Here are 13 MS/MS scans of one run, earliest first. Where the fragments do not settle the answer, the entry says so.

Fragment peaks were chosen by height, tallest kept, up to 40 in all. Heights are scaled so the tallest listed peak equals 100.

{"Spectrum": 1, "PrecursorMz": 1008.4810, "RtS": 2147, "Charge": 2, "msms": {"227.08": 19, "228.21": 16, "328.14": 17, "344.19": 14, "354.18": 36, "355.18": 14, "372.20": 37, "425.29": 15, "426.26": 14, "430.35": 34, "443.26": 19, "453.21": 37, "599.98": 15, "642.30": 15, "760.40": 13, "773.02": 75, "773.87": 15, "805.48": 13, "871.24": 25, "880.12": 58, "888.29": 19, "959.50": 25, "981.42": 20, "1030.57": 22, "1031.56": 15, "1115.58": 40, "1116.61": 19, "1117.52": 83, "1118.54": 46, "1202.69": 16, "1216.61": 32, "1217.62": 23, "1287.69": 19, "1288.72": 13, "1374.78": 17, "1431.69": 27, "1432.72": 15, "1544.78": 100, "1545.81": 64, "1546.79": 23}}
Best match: GAEPETGSAVSAAQCQVGPTR, good
Identified fragments: b4 355.18 | y4 430.35 | y12-H2O++ 599.98 | b7 642.30 | y7 760.40 | y18++ 880.12 | y8 888.29 | y9 959.50 | y10 1030.57 | y10 isotope 1031.56 | y11 1117.52 | y11 isotope 1118.54 | y12 1216.61 | y12 isotope 1217.62 | y13 1287.69 | y13 isotope 1288.72 | y14 1374.78 | y15 1431.69 | y15 isotope 1432.72

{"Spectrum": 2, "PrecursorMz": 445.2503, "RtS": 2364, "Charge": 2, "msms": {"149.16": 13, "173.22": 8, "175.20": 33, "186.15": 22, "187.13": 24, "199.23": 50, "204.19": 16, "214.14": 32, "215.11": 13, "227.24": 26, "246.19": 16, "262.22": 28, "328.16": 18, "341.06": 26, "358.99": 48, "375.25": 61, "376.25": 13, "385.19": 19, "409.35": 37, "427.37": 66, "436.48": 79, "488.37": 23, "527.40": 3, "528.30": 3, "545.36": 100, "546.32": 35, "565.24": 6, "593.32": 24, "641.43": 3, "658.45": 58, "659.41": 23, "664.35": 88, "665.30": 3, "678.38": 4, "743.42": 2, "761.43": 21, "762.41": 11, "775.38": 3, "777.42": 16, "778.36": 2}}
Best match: QCLGLLSR, good
Identified fragments: y1 175.20 | a2 204.19 | b2-H2O 214.14 | y2 262.22 | b3-NH3 328.16 | y3 375.25 | y3 isotope 376.25 | b4-NH3 385.19 | p-H2O++ 436.48 | y4 488.37 | y5-H2O 527.40 | y5-NH3 528.30 | y5 545.36 | y5 isotope 546.32 | y6-NH3 641.43 | y6 658.45 | y6 isotope 659.41 | y7-H2O 743.42 | y7 761.43 | y7 isotope 762.41

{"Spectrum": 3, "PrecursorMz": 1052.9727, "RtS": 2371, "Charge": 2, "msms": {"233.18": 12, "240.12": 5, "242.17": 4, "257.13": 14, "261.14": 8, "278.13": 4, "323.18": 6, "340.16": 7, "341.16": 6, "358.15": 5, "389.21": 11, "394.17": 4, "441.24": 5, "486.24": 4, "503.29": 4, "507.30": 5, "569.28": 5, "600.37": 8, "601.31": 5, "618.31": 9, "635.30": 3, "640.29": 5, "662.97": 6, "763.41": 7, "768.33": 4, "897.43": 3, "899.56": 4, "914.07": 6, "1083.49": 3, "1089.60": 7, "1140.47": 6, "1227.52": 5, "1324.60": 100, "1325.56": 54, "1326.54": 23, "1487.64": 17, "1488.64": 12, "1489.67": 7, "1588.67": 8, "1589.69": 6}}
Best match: FIQQTYPSGGEEQAQYCR, good
Identified fragments: a2 233.18 | y2 278.13 | b3 389.21 | y3 441.24 | y4 569.28 | b5-H2O 600.37 | b5 618.31 | y5 640.29 | y12++ 662.97 | b6-H2O 763.41 | y6 768.33 | y7 897.43 | y16-H2O++ 914.07 | y9 1083.49 | y10 1140.47 | y11 1227.52 | y12 1324.60 | y12 isotope 1325.56 | y13 1487.64 | y13 isotope 1488.64 | y14 1588.67 | y14 isotope 1589.69

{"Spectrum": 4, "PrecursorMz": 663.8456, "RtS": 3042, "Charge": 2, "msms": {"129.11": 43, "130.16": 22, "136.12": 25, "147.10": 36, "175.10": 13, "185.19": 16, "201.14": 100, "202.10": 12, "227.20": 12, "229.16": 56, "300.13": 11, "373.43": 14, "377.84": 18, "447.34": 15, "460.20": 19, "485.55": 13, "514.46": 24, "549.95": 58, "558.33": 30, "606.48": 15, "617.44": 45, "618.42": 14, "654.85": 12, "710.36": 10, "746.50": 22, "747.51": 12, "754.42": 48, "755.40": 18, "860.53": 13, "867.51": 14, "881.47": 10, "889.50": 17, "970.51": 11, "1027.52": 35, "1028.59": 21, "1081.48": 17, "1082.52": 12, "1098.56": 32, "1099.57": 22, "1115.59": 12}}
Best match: DLAGCIHGLSNVK, good
Identified fragments: y1-H2O 129.11 | y1 147.10 | a2 201.14 | b2 229.16 | b3 300.13 | y7++ 377.84 | y4 447.34 | b5 460.20 | y10++ 514.46 | y11++ 549.95 | y12++ 606.48 | y6 617.44 | y6 isotope 618.42 | p-H2O++ 654.85 | b7 710.36 | y7 754.42 | y7 isotope 755.40 | y8 867.51 | y9 970.51 | y10 1027.52 | y10 isotope 1028.59 | b11 1081.48 | b11 isotope 1082.52 | y11 1098.56 | y11 isotope 1099.57

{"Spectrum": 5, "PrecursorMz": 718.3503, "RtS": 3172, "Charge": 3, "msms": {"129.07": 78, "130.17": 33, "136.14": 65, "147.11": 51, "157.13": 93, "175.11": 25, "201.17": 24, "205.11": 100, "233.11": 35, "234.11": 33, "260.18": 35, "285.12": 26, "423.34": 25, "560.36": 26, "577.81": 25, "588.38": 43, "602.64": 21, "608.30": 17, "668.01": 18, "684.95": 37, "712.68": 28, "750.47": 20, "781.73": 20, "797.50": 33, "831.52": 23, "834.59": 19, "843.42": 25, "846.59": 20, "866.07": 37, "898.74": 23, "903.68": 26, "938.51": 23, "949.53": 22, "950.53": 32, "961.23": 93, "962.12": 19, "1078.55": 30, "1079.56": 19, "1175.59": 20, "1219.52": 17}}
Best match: TMDDKTVFHEEFIHYLK, firm
Identified fragments: y1-H2O 129.07 | immonium Y 136.14 | y1 147.11 | a2 205.11 | b2 233.11 | y2 260.18 | y3 423.34 | y4 560.36 | b14+++ 577.81 | b10++ or y14+++ 602.64 | y9++ 608.30 | y16+++ 684.95 | p-H2O+++ 712.68 | y12++ 781.73 | b13++ 797.50 | b14++ 866.07 | y14++ 903.68 | b8 or b15-H2O++ 938.51 | y7 949.53 | y15++ 961.23 | y8 1078.55 | y8 isotope 1079.56

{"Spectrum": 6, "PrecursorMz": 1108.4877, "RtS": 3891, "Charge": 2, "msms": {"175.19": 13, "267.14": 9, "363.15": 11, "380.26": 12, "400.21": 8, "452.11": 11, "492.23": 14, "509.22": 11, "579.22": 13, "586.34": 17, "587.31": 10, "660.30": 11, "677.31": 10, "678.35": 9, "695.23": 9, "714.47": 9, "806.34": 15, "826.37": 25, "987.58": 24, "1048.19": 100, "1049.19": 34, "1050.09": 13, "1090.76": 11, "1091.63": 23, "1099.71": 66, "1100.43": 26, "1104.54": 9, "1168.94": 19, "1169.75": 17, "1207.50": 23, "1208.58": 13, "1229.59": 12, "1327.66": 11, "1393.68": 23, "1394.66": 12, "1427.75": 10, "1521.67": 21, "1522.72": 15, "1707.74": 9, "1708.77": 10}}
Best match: QNHESVQWCYDNFINYR, good
Identified fragments: y1 175.19 | b3-NH3 363.15 | b3 380.26 | y3 452.11 | b4-NH3 492.23 | b4 509.22 | b5-NH3 579.22 | b6-H2O 677.31 | b6 695.23 | b7-NH3 806.34 | y6 826.37 | y15++ 987.58 | p-H2O++ 1099.71 | y8 1104.54 | y9 1207.50 | y9 isotope 1208.58 | y10 1393.68 | y10 isotope 1394.66 | y11 1521.67 | y11 isotope 1522.72 | y13 1707.74 | y13 isotope 1708.77

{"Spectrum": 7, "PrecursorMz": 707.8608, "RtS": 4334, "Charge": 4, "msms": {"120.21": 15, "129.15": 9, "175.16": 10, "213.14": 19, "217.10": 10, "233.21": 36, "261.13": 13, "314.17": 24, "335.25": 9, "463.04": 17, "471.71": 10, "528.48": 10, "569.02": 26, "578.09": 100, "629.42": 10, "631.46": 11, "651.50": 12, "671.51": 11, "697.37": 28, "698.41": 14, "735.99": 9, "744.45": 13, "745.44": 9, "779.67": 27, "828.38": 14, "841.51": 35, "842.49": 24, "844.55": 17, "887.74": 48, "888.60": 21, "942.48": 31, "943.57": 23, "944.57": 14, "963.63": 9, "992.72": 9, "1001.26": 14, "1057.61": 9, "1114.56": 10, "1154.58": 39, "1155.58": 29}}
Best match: QADIVTFPEINLMNESSELHTQLAK, tentative
Identified fragments: immonium F 120.21 | y1-H2O 129.15 | y3-NH3 314.17 | b12++ 671.51 | y6 697.37 | y6 isotope 698.41 | y13++ 744.45 | a8 844.55 | b18-H2O++ or b9 1001.26 | b19-H2O++ 1057.61 | b10 1114.56

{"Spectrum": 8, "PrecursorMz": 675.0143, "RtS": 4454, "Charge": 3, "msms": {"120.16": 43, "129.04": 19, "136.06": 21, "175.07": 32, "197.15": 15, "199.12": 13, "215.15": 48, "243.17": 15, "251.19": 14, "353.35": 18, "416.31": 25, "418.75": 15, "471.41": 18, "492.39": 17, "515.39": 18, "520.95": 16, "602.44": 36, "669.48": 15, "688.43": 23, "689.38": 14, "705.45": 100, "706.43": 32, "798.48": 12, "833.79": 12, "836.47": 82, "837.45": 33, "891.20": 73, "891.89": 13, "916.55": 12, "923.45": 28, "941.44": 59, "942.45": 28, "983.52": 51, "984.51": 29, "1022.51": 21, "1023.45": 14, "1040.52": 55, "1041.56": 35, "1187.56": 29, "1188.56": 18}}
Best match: ELNARPMEVFMCSVLKR, good
Identified fragments: immonium F 120.16 | y1 175.07 | a2 215.15 | b2 243.17 | y6++ 353.35 | y3 416.31 | y7++ 418.75 | b8++ 471.41 | y8++ 492.39 | y4 515.39 | b9++ 520.95 | y5 602.44 | y6-NH3 688.43 | y6 705.45 | y6 isotope 706.43 | y13++ 798.48 | y14++ 833.79 | y7 836.47 | y7 isotope 837.45 | y15++ 891.20 | b8-H2O 923.45 | b8 941.44 | b8 isotope 942.45 | y8 983.52 | y8 isotope 984.51 | b9-H2O 1022.51 | b9-H2O isotope 1023.45 | b9 1040.52 | b9 isotope 1041.56 | b10 1187.56 | b10 isotope 1188.56

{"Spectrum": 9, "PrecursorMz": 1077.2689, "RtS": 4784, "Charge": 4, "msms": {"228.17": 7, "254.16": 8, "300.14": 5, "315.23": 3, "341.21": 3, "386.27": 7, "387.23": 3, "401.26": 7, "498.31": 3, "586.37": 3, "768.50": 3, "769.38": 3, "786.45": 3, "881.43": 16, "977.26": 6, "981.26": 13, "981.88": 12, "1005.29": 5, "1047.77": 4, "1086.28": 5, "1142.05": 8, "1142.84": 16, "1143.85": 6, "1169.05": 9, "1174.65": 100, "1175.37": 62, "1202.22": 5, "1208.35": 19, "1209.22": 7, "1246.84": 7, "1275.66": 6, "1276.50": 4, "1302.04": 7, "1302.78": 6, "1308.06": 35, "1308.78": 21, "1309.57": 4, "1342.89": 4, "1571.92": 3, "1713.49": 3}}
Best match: ASLNPSDTPPSVVNEDFLHDLKETNISYSQEADDRVFR, tentative
Identified fragments: b3-H2O 254.16 | b4 386.27 | b8-H2O 768.50 | b8 786.45 | y26+++ 1047.77 | y18++ 1086.28 | y29+++ 1142.05 | y30+++ 1174.65 | y31+++ 1208.35 | y34+++ 1308.06

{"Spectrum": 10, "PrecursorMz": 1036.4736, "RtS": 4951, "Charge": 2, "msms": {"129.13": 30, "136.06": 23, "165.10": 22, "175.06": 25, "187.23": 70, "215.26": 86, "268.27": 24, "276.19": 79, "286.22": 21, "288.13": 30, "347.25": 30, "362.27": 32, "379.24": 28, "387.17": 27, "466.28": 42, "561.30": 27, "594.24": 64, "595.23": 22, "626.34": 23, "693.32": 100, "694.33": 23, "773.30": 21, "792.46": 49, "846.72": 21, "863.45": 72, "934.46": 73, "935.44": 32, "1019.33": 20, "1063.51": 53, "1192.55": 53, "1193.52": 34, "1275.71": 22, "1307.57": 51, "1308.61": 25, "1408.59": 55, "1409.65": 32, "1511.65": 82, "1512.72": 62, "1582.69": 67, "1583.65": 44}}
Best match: TLFQACTDEEAAVVQSCTR, good
Identified fragments: y1 175.06 | a2 187.23 | b2 215.26 | y2 276.19 | b3 362.27 | y3 379.24 | y4 466.28 | b5 561.30 | y5 594.24 | y5 isotope 595.23 | y6 693.32 | y6 isotope 694.33 | y7 792.46 | y8 863.45 | y9 934.46 | y9 isotope 935.44 | y10 1063.51 | y11 1192.55 | y11 isotope 1193.52 | y12 1307.57 | y12 isotope 1308.61 | y13 1408.59 | y13 isotope 1409.65 | y14 1511.65 | y14 isotope 1512.72 | y15 1582.69 | y15 isotope 1583.65

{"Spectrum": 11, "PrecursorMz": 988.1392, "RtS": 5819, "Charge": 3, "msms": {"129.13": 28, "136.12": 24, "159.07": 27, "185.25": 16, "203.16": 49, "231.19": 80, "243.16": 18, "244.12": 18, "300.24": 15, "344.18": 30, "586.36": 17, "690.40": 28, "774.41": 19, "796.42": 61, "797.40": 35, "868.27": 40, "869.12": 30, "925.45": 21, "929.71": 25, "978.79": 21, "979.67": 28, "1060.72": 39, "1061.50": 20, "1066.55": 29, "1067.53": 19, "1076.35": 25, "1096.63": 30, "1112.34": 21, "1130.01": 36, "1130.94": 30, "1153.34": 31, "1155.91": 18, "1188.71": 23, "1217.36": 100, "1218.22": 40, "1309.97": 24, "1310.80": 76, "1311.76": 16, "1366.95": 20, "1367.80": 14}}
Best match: MVIWGANAYVTDEDSMIYEGIRDVSK, good
Identified fragments: y1-H2O 129.13 | immonium Y 136.12 | immonium W 159.07 | a2 203.16 | b2 231.19 | b3 344.18 | y5-H2O or y15+++ 586.36 | y7 774.41 | y16++ 929.71 | y18++ 1060.72 | y9 1066.55 | y9 isotope 1067.53 | y20++ 1153.34 | y21++ or b11-H2O 1188.71 | y22++ 1217.36 | y23++ 1309.97 | y11 1310.80 | y11 isotope 1311.76 | y24++ 1366.95

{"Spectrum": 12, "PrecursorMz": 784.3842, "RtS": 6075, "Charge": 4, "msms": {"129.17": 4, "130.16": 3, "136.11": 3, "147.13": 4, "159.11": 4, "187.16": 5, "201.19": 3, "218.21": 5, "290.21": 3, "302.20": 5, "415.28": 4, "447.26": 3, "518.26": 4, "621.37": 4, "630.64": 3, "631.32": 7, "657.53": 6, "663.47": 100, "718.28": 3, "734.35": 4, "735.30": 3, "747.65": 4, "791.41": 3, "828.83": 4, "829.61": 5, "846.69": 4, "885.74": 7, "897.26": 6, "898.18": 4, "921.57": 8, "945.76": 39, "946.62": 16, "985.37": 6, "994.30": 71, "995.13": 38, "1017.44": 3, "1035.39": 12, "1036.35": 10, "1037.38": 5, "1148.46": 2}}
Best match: WMEACLGEDLPPTTELEEGLRNGVYLAK, good
Identified fragments: y1-H2O 129.17 | immonium Y 136.11 | y1 147.13 | y2-NH3 201.19 | y2 218.21 | a2 290.21 | b3 447.26 | b4 518.26 | b5 621.37 | y18+++ 663.47 | b6 734.35 | b6 isotope 735.30 | b7 791.41 | y15++ 846.69 | y17++ 945.76 | y18++ 994.30 | b9-H2O 1017.44 | b9 1035.39 | b10 1148.46

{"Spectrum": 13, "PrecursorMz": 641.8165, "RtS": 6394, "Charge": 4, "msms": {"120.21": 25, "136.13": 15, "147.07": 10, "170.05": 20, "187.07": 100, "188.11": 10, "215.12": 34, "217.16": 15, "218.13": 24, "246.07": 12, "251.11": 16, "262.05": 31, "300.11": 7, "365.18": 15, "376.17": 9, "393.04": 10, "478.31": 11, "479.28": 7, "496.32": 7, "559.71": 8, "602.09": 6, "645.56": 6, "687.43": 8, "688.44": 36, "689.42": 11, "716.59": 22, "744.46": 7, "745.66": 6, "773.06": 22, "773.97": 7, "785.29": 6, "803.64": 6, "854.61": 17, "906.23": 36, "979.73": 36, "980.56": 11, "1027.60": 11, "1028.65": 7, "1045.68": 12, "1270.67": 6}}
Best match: DVFNMFCYLGPHLSHDPILFAK, good
Identified fragments: immonium F 120.21 | immonium Y 136.13 | y1 147.07 | a2 187.07 | b2 215.12 | y2 218.13 | y3 365.18 | y4 478.31 | y6 688.44 | y6 isotope 689.42 | y13++ 716.59 | y14++ 773.06 | y15++ 854.61 | y16++ 906.23 | y17++ 979.73 | y9 1027.60 | y9 isotope 1028.65 | b11-NH3 1270.67

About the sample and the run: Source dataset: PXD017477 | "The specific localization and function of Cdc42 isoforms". The sample was taken from Homo sapiens. Experimental condition: strain: HEK; material: cell lysate; extract: GFP-Trap immunoprecipitation, on-bead trypsin/LysC digest; time: 2 days after transfection. Enzymatic digestion was performed using trypsin. Instrument and fragmentation method: Orbitrap Fusion, HCD. Fragment masses are of low resolution, good to about 0.5 m/z.